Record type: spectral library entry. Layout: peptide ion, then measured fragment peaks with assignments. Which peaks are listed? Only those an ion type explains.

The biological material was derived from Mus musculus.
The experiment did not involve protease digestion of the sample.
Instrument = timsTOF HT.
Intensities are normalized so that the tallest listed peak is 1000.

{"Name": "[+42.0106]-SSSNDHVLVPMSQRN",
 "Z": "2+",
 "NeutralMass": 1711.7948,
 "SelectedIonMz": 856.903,
 "ions": [
  {"Mz": 289.166, "int": 15, "annotation": "y2"},
  {"Mz": 504.254, "int": 16, "annotation": "y4"},
  {"Mz": 590.822, "int": 86, "annotation": "y10++"},
  {"Mz": 635.292, "int": 19, "annotation": "y5"},
  {"Mz": 642.246, "int": 15, "annotation": "a6"},
  {"Mz": 653.217, "int": 19, "annotation": "b6-NH3"},
  {"Mz": 670.244, "int": 155, "annotation": "b6"},
  {"Mz": 732.349, "int": 1000, "annotation": "y6"},
  {"Mz": 769.311, "int": 341, "annotation": "b7"},
  {"Mz": 831.412, "int": 17, "annotation": "y7"},
  {"Mz": 847.890, "int": 16, "annotation": "precursor-H2O++"},
  {"Mz": 848.396, "int": 100, "annotation": "precursor-NH3++"},
  {"Mz": 864.399, "int": 17, "annotation": "b8-H2O"},
  {"Mz": 882.389, "int": 134, "annotation": "b8"},
  {"Mz": 944.493, "int": 100, "annotation": "y8"},
  {"Mz": 953.469, "int": 16, "annotation": "a9"},
  {"Mz": 981.460, "int": 220, "annotation": "b9"},
  {"Mz": 1043.573, "int": 14, "annotation": "y9"},
  {"Mz": 1424.640, "int": 15, "annotation": "b13"}
]}
Estimated probability: 0.99

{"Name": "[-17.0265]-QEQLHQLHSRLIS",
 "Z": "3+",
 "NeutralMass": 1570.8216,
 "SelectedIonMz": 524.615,
 "ions": [
  {"Mz": 241.080, "int": 168, "annotation": "b2"},
  {"Mz": 356.708, "int": 288, "annotation": "y6++"},
  {"Mz": 369.138, "int": 326, "annotation": "b3"},
  {"Mz": 468.270, "int": 156, "annotation": "y8-H2O++"},
  {"Mz": 477.278, "int": 310, "annotation": "y8++"},
  {"Mz": 482.220, "int": 123, "annotation": "b4"},
  {"Mz": 518.614, "int": 180, "annotation": "precursor-H2O+++"},
  {"Mz": 518.940, "int": 1000, "annotation": "precursor-NH3+++"},
  {"Mz": 536.802, "int": 111, "annotation": "y9-H2O++"},
  {"Mz": 545.808, "int": 954, "annotation": "y9++"},
  {"Mz": 575.353, "int": 641, "annotation": "y5"},
  {"Mz": 602.356, "int": 398, "annotation": "y10++"},
  {"Mz": 619.285, "int": 138, "annotation": "b5"},
  {"Mz": 657.371, "int": 168, "annotation": "y11-H2O++"},
  {"Mz": 666.387, "int": 108, "annotation": "y11++"},
  {"Mz": 677.356, "int": 240, "annotation": "b11++"},
  {"Mz": 712.412, "int": 224, "annotation": "y6"},
  {"Mz": 733.886, "int": 191, "annotation": "b12++"},
  {"Mz": 747.343, "int": 191, "annotation": "b6"},
  {"Mz": 935.557, "int": 111, "annotation": "y8-H2O"},
  {"Mz": 953.542, "int": 134, "annotation": "y8"}
]}
Estimated probability: 0.99